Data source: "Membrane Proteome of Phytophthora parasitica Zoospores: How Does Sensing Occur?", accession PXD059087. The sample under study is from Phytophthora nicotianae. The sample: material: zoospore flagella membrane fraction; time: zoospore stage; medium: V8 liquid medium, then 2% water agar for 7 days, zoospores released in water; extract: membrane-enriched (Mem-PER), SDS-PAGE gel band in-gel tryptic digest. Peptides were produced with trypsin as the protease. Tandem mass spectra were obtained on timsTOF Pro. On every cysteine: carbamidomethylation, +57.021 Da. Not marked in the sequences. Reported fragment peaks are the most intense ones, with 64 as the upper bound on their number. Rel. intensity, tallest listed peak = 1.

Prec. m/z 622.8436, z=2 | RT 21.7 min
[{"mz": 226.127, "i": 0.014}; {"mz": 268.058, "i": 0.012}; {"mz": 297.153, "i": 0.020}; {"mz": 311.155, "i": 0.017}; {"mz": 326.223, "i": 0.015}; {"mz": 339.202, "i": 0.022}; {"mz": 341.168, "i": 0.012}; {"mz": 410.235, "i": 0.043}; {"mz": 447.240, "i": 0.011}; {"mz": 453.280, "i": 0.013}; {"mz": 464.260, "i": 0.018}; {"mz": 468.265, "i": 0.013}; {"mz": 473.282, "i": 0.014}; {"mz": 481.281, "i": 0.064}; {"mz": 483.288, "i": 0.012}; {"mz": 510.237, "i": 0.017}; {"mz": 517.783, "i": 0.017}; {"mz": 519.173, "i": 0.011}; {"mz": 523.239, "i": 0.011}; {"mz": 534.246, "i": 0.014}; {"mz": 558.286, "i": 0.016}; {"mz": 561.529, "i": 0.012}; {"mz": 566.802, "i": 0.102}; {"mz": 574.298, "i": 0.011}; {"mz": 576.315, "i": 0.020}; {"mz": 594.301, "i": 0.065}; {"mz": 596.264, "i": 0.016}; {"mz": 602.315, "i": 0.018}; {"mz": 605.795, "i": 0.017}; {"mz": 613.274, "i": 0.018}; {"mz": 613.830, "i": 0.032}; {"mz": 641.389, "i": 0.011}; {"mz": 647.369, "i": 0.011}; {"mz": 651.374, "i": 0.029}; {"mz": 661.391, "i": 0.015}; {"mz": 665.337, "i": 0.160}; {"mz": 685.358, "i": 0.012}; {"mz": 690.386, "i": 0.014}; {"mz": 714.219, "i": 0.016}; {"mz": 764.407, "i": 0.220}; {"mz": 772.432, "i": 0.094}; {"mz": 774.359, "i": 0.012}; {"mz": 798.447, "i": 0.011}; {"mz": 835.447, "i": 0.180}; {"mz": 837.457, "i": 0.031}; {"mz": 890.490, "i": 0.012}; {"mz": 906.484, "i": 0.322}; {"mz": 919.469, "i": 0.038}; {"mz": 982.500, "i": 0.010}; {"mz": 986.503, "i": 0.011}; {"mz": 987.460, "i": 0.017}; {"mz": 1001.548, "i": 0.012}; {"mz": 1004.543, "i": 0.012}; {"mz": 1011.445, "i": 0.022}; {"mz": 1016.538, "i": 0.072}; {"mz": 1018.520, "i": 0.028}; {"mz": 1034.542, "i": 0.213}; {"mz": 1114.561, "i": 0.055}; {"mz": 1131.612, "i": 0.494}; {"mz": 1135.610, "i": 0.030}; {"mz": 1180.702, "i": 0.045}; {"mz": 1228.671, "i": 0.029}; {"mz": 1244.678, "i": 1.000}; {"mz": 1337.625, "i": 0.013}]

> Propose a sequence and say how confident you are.
LPQAAVAFNSAR (high, 99%)

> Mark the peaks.
1244.678: prec, 1131.612: y11, 906.484: y9, 764.407: y7, 1034.542: y10, 835.447: y8, 665.337: y6, 1016.538: y10-H2O, 594.301: y5, 481.281: b5, 1114.561: y11-NH3, 410.235: b4, 613.830: prec-H2O++, 651.374: b7, 339.202: b3, 453.280: a5, 798.447: b8, 982.500: b10-NH3